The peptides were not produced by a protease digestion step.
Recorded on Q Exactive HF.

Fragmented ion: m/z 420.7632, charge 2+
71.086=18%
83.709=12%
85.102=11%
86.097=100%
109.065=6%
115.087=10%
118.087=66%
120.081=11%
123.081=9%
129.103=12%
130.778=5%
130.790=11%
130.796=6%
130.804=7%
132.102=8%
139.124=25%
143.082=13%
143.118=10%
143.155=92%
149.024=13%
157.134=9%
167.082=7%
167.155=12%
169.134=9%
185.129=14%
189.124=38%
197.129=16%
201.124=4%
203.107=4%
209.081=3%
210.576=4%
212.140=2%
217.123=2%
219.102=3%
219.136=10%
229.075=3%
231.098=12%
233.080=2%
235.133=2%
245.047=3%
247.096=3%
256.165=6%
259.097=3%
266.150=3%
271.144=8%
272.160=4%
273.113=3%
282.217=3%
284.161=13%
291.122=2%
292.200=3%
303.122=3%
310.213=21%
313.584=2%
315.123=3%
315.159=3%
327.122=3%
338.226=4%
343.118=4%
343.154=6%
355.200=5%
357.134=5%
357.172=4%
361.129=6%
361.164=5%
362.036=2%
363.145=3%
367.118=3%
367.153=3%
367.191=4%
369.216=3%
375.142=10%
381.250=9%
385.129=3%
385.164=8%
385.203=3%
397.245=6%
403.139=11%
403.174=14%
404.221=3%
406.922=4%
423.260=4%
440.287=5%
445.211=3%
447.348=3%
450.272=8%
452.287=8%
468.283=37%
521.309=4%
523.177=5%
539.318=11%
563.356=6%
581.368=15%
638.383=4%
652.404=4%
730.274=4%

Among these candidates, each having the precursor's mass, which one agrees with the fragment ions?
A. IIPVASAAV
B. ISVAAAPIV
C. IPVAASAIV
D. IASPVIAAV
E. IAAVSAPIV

D.

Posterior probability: 0.98
Assignments: 86.097 (imm. L/I); 118.087 (y1); 189.124 (y2); 468.283 (b5); 310.213 (PVI internal); 581.368 (b6); 185.129 (b2); 284.161 (SPV internal); 157.134 (a2); 381.250 (PVIA internal); 450.272 (b5-H2O); 452.287 (PVIAA internal); 397.245 (SPVI internal); 256.165 (IAA internal); 563.356 (b6-H2O); 355.200 (ASPV internal); 440.287 (a5); 272.160 (b3); 652.404 (b7); 638.383 (y7-H2O); 266.150 (SPV-H2O internal); 369.216 (b4)